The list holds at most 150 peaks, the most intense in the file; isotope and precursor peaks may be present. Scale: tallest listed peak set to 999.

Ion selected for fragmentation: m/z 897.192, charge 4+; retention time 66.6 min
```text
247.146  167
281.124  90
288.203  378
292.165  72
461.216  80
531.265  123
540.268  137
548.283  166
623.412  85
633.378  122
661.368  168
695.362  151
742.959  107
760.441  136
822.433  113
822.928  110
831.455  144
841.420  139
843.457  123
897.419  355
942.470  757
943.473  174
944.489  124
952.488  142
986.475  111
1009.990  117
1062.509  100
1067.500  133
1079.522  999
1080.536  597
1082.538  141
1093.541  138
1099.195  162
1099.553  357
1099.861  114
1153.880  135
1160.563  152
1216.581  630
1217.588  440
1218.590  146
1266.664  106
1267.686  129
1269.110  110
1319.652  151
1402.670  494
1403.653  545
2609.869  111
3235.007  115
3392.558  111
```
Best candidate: KYPIEHGIITNWDDMEKIWHHTFYNELR
Probability correct: 0.90
Mods: none
Chemical formula: C166H237N43O45S
Explained intensity: 49%
Backbone bonds with an ion: 11 of 27
Neutral mass: 3584.739 Da
Order taken from the database: K1-Y2, P3-N11, D14-E16, K17-I18, F23-E26, L27-R28
Fragment assignments:
288.203	y(2)
292.165	b(2)
531.265	y(8)-H2O++
540.268	y(8)++
822.433	y(12)++
822.928	y(12)++ 13C
841.420	y(6)
942.470	y(7)
943.473	y(7) 13C
1009.990	y(15)++
1062.509	y(8)-NH3
1067.500	y(16)++
1079.522	y(8)
1216.581	y(9)
1217.588	y(9) 13C
1218.590	y(9) 13C2
1266.664	b(11)
1402.670	y(10)

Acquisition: Origin (species): Homo sapiens. Fragmented by HCD.